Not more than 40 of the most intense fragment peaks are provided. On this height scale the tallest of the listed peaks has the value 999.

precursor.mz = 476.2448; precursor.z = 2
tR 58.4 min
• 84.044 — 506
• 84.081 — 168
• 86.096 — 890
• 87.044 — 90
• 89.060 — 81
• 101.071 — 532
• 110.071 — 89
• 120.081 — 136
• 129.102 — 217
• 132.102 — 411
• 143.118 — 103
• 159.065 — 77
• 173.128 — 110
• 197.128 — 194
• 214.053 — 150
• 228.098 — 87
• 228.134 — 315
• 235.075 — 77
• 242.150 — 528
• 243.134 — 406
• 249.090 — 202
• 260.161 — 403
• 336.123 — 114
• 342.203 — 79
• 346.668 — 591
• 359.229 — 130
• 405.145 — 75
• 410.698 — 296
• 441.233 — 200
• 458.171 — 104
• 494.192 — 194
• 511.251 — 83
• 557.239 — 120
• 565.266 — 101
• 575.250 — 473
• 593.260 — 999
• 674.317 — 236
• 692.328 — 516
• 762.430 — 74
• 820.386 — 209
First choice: TM[Oxidation]SSAVVQL
Estimated confidence: very high
Elemental formula: C39H70N10O15S | Monoisotopic mass: 950.4743 Da | Precursor error: +0.8 ppm | Share of listed intensity explained: 71% | Bond coverage: 6 of 8 | Precursor neutral mass: 950.475 Da
Peak assignments: 132.102 y1 | 260.161 y2 | 359.229 y3 | 249.090 b2 | 336.123 b3 | 494.192 b5 | 593.260 b6 | 692.328 b7 | 820.386 b8 | 242.150 y2-18 | 243.134 y2-17 | 342.203 y3-17 | 405.145 b4-18 | 575.250 b6-18 | 674.317 b7-18 | 565.266 a6 | 228.134 internal VQ | 235.075 internal M[Oxidation]S | 84.044 imm. Q-17 | 86.096 imm. L/I | 101.071 imm. Q

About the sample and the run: The sample was prepared from Homo sapiens. The sample: run type: fraction series; strain: SK-N-MC expressing HLA-A*02:01; material: cells; health: Ewing sarcoma; treatment: interferon gamma; dose: 100 IU/mL; time: 24 h; extract: HLA class I peptides (bb7.2 immunoprecipitation); fraction: 9. The experiment did not involve protease digestion of the sample. MS/MS on Orbitrap Fusion, fragmentation by HCD.